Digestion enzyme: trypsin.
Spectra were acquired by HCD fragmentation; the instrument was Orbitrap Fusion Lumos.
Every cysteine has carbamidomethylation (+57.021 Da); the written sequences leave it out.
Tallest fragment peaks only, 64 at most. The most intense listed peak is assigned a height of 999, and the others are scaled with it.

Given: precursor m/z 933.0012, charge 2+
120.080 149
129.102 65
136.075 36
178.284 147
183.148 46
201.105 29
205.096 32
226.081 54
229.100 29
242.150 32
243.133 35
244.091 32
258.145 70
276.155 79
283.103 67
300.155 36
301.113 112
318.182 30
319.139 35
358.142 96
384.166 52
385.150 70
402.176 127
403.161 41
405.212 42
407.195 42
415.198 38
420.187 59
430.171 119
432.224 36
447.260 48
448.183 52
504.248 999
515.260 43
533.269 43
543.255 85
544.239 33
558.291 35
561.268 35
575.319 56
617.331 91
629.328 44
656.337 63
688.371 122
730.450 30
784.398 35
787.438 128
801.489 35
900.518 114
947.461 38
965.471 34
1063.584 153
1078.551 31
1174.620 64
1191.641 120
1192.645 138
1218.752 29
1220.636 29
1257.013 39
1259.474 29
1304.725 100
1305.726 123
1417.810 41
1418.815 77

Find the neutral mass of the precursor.
In daltons, 1863.988, from (m/z − 1.00728) × 2.

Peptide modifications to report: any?
Modifications to report: none.

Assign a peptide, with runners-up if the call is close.
ENGFLLQYLVAIPMEK, 0.99

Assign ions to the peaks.
y2 at 276.155 | y3 at 407.195 | y4 at 504.248 | y5 at 617.331 | y6 at 688.371 | y7 at 787.438 | y8 at 900.518 | y9 at 1063.584 | y10 at 1191.641 | y11 at 1304.725 | y12 at 1417.810 | b2 at 244.091 | b3 at 301.113 | b4 at 448.183 | b5 at 561.268 | b8 at 965.471 | b9 at 1078.551 | y1-H2O at 129.102 | y2-H2O at 258.145 | y10-NH3 at 1174.620 | b2-H2O at 226.081 | b3-H2O at 283.103 | b4-H2O at 430.171 | b5-H2O at 543.255 | b5-NH3 at 544.239 | b6-H2O at 656.337 | b7-H2O at 784.398 | b8-H2O at 947.461 | a4 at 420.187 | a5 at 533.269 | PM-CO internal at 201.105 | GF internal at 205.096 | PM internal at 229.100 | LQ internal at 242.150 | GFL internal at 318.182 | NGF internal at 319.139 | PME internal at 358.142 | LQY internal at 405.212 | NGFL internal at 432.224 | YLVA internal at 447.260 | Imm-F at 120.080 | Imm-Y at 136.075 | y10 iso1 at 1192.645 | y11 iso1 at 1305.726

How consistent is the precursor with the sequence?
The calculated value is m/z 932.9975, and the resulting error is +4.0 ppm.

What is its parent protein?
Pleckstrin homology domain-containing family M member 1 (PLEKHM1, Q9Y4G2), residues 807 to 822.

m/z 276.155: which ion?
The annotation at m/z 276.155 is y2, which stands for the last 2 residues (EK), charge 1+.

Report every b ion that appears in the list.
b2, b3, b4, b5, b8 and b9.